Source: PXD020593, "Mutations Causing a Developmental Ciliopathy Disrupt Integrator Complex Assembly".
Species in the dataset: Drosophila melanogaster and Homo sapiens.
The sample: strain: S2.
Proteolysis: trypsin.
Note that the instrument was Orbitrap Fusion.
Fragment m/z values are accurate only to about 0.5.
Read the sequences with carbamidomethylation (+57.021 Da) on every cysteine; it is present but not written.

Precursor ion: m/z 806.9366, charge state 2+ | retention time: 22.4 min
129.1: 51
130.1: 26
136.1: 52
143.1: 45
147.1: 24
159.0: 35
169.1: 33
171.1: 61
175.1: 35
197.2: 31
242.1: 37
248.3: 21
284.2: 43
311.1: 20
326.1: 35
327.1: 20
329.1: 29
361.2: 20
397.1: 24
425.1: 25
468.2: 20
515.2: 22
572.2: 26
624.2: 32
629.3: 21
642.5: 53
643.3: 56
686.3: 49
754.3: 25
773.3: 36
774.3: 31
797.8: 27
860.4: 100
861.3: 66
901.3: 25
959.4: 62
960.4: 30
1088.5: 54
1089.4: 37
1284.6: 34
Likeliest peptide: AVASPVEVSSGGGGLGLR 99%
Chemical formula: C68H117N21O24; Calculated monoisotopic mass: 1611.8580 Da; Intensity explained: 58%; Backbone bonds with an ion: 12 of 17; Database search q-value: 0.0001; Protein match: Transcription factor HNF-4 homolog (Hnf4, P49866); Position in protein: 629-646; Taxon: Drosophila melanogaster; Order taken from the database: A1-V2, P5-V6, G14-L17
Peaks accounted for: y10 at 860.4, y10 13C at 861.3, y11 at 959.4, b2 at 171.1, y14²⁺ at 643.3, y12 at 1088.5, y8 at 686.3, a2 at 143.1, b3 at 242.1, y12 13C at 1089.4, y9 at 773.3, y1 at 175.1, y14 at 1284.6, y11 13C at 960.4, b4 at 329.1, precursor-H2O²⁺ at 797.8, y6 at 572.2, y5 at 515.2, y7 at 629.3, b4-H2O at 311.1